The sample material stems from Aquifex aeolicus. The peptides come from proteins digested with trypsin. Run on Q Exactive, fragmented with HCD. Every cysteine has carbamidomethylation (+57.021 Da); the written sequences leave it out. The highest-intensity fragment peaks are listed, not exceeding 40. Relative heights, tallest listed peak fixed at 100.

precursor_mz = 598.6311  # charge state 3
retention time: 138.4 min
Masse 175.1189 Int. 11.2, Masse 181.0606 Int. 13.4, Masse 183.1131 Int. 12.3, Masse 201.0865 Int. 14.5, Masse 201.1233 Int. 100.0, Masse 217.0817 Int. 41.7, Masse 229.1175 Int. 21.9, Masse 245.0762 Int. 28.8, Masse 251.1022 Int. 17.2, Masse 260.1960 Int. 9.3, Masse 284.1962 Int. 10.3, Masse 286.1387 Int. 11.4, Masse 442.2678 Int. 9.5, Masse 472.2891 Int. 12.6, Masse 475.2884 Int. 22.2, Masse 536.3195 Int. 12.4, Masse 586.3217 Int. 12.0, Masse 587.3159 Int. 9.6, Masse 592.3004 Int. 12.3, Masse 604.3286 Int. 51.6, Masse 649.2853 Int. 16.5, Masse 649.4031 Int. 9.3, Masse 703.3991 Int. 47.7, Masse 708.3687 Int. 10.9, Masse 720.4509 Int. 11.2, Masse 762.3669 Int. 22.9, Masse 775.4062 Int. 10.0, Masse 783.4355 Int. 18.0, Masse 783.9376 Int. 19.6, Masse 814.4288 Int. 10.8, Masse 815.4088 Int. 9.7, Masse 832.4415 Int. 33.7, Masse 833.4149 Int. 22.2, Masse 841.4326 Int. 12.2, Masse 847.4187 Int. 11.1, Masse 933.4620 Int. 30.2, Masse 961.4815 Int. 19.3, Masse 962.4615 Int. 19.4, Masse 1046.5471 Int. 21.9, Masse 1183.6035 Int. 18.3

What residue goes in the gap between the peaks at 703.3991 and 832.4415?
gap=129.0424; residue=glutamate (E); residue mass=129.0426

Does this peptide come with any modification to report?
No, nothing to report.

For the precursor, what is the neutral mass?
(m/z − 1.00728) × 3 = 1792.871 Da.

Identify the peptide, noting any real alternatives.
DEFKELAEEVENTIK - high, 99%

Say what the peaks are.
y2	260.1960
y4	475.2884
y5	604.3286
y6	703.3991
y7	832.4415
y8	961.4815
y13^2	775.4062
b2	245.0762
b5	649.2853
b6	762.3669
b7	833.4149
b8	962.4615
y5-H2O	586.3217
y7-H2O	814.4288
a2	217.0817
internal AE	201.0865
internal EV-CO	201.1233
internal EV	229.1175
internal KELA	442.2678

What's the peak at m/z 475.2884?
You are looking at y4 at m/z 475.2884, which corresponds to the last 4 residues (NTIK), charge 1+.

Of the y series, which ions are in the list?
y2, y4, y5, y6, y7, y8 and y13.

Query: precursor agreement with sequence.
Calculated m/z 598.6316 implies an error of -0.9 ppm.